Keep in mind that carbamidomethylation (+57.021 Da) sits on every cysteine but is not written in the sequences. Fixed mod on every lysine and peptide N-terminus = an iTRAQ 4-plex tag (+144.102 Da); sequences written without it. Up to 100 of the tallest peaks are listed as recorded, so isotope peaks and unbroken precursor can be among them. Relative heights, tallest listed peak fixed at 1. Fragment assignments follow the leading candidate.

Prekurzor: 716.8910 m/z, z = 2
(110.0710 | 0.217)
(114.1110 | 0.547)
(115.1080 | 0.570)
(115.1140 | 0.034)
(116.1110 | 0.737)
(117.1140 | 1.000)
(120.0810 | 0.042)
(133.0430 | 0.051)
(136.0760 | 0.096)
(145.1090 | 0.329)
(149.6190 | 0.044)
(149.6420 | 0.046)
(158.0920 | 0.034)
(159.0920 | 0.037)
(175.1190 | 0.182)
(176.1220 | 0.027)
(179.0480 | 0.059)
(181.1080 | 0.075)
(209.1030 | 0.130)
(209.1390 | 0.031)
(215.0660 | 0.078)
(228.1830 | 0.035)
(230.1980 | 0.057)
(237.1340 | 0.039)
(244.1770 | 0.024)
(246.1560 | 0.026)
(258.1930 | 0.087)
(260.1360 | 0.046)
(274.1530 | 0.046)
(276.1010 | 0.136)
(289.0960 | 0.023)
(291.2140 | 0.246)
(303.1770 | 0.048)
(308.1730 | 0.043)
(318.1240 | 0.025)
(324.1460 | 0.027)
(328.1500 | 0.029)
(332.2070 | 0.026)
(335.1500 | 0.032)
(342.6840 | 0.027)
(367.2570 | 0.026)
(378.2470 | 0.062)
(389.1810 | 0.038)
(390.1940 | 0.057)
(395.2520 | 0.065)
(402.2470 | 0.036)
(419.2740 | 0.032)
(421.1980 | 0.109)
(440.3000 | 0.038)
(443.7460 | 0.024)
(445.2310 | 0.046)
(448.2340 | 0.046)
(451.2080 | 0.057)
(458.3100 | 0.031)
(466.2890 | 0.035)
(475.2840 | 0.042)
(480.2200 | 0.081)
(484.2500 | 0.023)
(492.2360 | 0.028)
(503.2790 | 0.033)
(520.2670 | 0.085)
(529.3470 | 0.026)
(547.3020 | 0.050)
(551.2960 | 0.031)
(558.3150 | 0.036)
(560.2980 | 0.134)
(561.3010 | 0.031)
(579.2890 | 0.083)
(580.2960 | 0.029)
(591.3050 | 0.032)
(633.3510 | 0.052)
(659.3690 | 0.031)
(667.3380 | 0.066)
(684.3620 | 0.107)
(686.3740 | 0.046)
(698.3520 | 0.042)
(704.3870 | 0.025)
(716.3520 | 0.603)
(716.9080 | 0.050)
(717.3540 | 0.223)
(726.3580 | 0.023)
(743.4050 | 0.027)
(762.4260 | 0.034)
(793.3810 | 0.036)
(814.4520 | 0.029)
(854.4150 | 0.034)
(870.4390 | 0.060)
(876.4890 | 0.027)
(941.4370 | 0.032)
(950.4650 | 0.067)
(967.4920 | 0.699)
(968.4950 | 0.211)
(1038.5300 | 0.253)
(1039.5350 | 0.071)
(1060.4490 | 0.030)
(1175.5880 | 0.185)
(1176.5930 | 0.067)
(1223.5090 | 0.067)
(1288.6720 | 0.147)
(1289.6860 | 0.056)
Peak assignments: 175.1190 y1 +R, 335.1500 y2 +C, 448.2340 y3 +L, 547.3020 y4 +V, 684.3620 y5 +H, 342.6840 y5++, 870.4390 y6 +W, 967.4920 y7 +P, 484.2500 y7++, 1038.5300 y8 +A, 1175.5880 y9 +H, 258.1930 b1 +I, 395.2520 b2 +H, 466.2890 b3 +A, 443.7460 b6++ +PWH, 158.0920 y1-NH3, 318.1240 y2-NH3, 667.3380 y5-NH3, 950.4650 y7-NH3, 230.1980 a1, 367.2570 a2, 421.1980 int. PWH, 492.2360 int. HAPW, 520.2670 int. PWHV, 633.3510 int. PWHVL, 793.3810 int. PWHVLC, 110.0710 Imm-H, 133.0430 Imm-C(cam), 159.0920 Imm-W, 145.1090 intact tag, 114.1110 tag reporter, 115.1080 tag reporter, 115.1140 tag reporter, 116.1110 tag reporter, 117.1140 tag reporter, 176.1220 y1 M+1, 968.4950 y7 M+1, 1039.5350 y8 M+1, 1176.5930 y9 M+1
Peptide: IHAPWHVLCR
Confidence in the match: very high
Theoretical neutral mass: 1431.7679 Da | Mass error: -0.3 ppm | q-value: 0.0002 | Protein's organism: Mus musculus

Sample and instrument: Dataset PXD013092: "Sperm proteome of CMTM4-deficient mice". The sample is from Mus musculus. Peptides were produced with trypsin as the protease. The mass spectrometer was Q Exactive.